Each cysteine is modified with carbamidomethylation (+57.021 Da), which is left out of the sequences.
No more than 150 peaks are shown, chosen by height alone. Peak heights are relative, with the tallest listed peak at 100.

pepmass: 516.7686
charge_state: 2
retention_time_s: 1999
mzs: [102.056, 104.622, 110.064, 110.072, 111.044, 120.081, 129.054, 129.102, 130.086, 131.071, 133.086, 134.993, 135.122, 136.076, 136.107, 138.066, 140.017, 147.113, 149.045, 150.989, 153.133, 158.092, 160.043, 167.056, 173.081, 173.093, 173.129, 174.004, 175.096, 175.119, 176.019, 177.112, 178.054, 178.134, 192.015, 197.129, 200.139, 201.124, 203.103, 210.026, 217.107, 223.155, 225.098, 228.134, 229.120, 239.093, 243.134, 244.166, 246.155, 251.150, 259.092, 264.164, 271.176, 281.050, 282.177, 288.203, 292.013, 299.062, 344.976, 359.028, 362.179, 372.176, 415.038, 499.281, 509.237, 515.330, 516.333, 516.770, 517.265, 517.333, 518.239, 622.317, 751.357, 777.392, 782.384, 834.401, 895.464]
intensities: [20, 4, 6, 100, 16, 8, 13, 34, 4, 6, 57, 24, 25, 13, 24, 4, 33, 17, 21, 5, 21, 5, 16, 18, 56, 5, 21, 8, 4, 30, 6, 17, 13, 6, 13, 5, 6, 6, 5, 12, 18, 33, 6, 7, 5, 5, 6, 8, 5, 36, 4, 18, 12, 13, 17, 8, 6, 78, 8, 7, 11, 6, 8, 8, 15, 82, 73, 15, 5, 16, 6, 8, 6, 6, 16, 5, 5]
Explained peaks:
ion	m/z
y1+	153.13
y2+	282.18
y6+	782.38
y7+	895.46
b2+	251.15
b4+	509.24
b5+	622.32
b6+	751.36
y1-H2O+	135.12
y1-NH3+	136.11
y2-H2O+	264.16
b3-H2O+	362.18
a2+	223.16
parent++	516.77
LEE internal	372.18
imm. E	102.06
imm. H	110.07
First choice: HLEELEEK(+6.02), very strong, 99%
Modified residues: a heavy SILAC label on K8 | Chemical formula: C38[13C]6H71N11O17 | Theoretical neutral mass: 1031.5231 Da | Error: -0.4 ppm | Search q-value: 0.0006 | Protein match: Ras GTPase-activating protein-binding protein 2 (G3bp2, P97379) | Protein positions: 217-224 | Taxon: Mus musculus

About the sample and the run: Species of origin: Mus musculus. Conditions of this sample: material: embryonic stem cells; silac mix: Tet1 FLAG IP (light) vs empty vector IP (heavy). Protein cleavage by trypsin. MS instrument: LTQ Orbitrap Velos | fragmentation: HCD.